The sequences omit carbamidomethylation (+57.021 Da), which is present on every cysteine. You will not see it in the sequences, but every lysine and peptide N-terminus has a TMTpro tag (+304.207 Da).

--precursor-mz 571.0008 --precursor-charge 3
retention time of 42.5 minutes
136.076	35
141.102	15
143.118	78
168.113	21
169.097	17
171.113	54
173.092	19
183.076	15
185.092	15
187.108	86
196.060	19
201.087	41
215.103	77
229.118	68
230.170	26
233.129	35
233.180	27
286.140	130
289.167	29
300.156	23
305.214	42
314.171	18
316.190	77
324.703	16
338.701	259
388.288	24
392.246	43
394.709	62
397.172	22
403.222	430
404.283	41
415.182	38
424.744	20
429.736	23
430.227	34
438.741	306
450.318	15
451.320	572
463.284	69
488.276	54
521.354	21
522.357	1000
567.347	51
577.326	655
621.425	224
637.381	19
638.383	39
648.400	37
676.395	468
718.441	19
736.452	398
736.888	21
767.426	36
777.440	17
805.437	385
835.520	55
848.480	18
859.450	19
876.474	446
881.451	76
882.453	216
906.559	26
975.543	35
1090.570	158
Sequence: SANVEAVDVAK
Match probability: 0.99
Modifications: only the fixed ones
Precursor error: -0.2 ppm
Matched intensity: 72%
Bond coverage: 10 of 10
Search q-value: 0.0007
Source protein: Glycine dehydrogenase (decarboxylating), mitochondrial (Gldc, Q91W43)
Location: 878-888
Protein's organism: Mus musculus
Precursor neutral mass: 1709.981 Da
Order not shown by the fragments: none
Assignments:
143.118 → AV-CO internal
171.113 → AV internal
173.092 → EA-CO internal
183.076 → EA-H2O internal
187.108 → VD-CO internal
201.087 → EA internal
215.103 → VD internal
229.118 → VE internal
286.140 → AVD internal
300.156 → VEA internal
305.214 → intact tag
314.171 → VDV internal
392.246 → b1
415.182 → EAVD internal
451.320 → y1
463.284 → b2
522.357 → y2
577.326 → b3
621.425 → y3
648.400 → a4
676.395 → b4
718.441 → y4-H2O
736.452 → y4
777.440 → a5
805.437 → b5
835.520 → y5
848.480 → a6
859.450 → b6-NH3
876.474 → b6
906.559 → y6
975.543 → b7
1090.570 → b8

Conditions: Species sampled: Mus musculus. Recorded for this sample: extract: streptavidin-enriched biotinylated proteins; fraction: fraction 4. Protease: trypsin. Fragmented by HCD.